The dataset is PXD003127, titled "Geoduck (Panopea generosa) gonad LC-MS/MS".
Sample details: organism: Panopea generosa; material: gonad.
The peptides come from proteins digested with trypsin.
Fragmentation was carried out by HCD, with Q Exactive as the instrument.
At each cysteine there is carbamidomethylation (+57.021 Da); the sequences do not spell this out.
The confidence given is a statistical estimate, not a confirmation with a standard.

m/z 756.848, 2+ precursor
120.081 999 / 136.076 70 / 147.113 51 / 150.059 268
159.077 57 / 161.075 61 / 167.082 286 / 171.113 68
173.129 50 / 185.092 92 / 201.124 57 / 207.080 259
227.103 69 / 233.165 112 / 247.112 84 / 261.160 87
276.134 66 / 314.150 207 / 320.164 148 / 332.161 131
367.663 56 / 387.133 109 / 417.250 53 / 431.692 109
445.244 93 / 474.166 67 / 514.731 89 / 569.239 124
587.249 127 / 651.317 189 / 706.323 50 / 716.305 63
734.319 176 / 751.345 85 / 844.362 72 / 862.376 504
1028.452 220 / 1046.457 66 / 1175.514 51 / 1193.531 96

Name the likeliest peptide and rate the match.
1) CPESLFQPSFLGM (99%)

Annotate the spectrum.
m/z 150.06: y1
m/z 207.08: y2
m/z 320.16: y3
m/z 651.32: y6
m/z 387.13: b3
m/z 474.17: b4
m/z 587.25: b5
m/z 734.32: b6
m/z 862.38: b7
m/z 1046.46: b9
m/z 1193.53: b10
m/z 569.24: b5-H2O
m/z 716.31: b6-H2O
m/z 844.36: b7-H2O
m/z 1028.45: b9-H2O
m/z 1175.51: b10-H2O
m/z 706.32: a6
m/z 167.08: PS-H2O internal
m/z 171.11: LG internal
m/z 173.13: SL-CO internal
m/z 185.09: PS internal
m/z 201.12: SL internal
m/z 227.10: PE internal
m/z 233.17: LF-CO internal
m/z 261.16: LF internal
m/z 276.13: FQ internal
m/z 314.15: PSF-H2O internal
m/z 332.16: PSF internal
m/z 445.24: PSFL internal
m/z 120.08: immonium F

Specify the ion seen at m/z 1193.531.
m/z 1193.531 is assigned as b10, that is, the first 10 residues (CPESLFQPSF), charge 1+.

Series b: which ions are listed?
b3, b4, b5, b6, b7, b9 and b10.

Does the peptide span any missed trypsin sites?
No missed cleavages.

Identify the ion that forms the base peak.
The signal at m/z 120.081 is annotated immonium F: the immonium ion of phenylalanine.